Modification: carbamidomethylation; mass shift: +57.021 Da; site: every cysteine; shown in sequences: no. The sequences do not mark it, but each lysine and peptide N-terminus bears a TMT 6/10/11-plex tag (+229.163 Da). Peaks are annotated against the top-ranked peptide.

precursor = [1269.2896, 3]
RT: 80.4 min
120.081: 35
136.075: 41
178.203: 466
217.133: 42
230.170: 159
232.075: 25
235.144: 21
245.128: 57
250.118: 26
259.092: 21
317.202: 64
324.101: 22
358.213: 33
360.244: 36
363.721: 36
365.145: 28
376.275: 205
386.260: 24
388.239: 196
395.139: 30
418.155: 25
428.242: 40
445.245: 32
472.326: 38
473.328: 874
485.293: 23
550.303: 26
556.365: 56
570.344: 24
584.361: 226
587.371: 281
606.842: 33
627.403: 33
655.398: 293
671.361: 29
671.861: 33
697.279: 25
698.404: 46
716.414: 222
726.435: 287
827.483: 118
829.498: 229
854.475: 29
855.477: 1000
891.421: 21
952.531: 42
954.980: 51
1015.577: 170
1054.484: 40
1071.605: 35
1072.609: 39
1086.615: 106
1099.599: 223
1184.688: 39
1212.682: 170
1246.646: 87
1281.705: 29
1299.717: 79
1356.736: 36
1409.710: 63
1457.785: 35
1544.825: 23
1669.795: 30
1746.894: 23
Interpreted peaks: 376.28 = y_1, 473.33 = y_2, 587.37 = y_3, 716.41 = y_4, 829.50 = y_5, 1015.58 = y_6, 1086.62 = y_7, 1246.65 = y_8, 1409.71 = y_9, 1669.80 = y_11, 317.20 = b_1, 388.24 = b_2, 485.29 = b_3, 584.36 = b_4, 655.40 = b_5, 726.44 = b_6, 855.48 = b_7, 952.53 = b_8, 1099.60 = b_9, 1212.68 = b_10, 1299.72 = b_11, 1356.74 = b_12, 1457.79 = b_13, 1544.83 = b_14, 570.34 = y_3-NH3, 698.40 = y_4-H2O, 1281.71 = b_11-H2O, 360.24 = a_2, 556.37 = a_4, 627.40 = a_5, 827.48 = a_7, 1071.61 = a_9, 1184.69 = a_10, 217.13 = PF-CO internal, 232.08 = CA internal, 245.13 = PF internal, 259.09 = EE internal, 324.10 = YC internal, 358.21 = PFL internal, 365.15 = SNY internal, 395.14 = YCA internal, 418.16 = CAW internal, 445.25 = PFLS internal, 120.08 = immonium F, 136.08 = immonium Y, 230.17 = cleaved tag, 1072.61 = a_9 13C
Shortlist:
- SAPVAAEPFLSGTSSNYVEEMYCAWLENPK, confident, 99%
PTMs: only the fixed ones
Elemental formula: C165[13C]8H259N37[15N]2O53S2
Precursor mass error: +1.3 ppm
Matched intensity: 86%
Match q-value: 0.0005
Protein match: 2-oxoglutarate dehydrogenase complex component E1 (Ogdh, Q60597)
Species: Mus musculus
Measured neutral mass: 3804.847 Da
Order taken from the database: S15-E19, E20-M21

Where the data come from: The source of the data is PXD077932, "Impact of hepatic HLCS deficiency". The material is from Mus musculus. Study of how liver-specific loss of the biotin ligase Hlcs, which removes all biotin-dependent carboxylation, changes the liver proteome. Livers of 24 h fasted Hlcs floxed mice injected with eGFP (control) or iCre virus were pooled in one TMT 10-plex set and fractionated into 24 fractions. Sample conditions: run type: fraction series; material: liver; genotype: Hlcs floxed; time: 24 h fasted; tmt mix: eGFP-injected control and iCre-injected Hlcs liver knockout; fraction: 6. Protein cleavage by trypsin. Note that the data were acquired on Orbitrap Fusion Lumos with HCD fragmentation.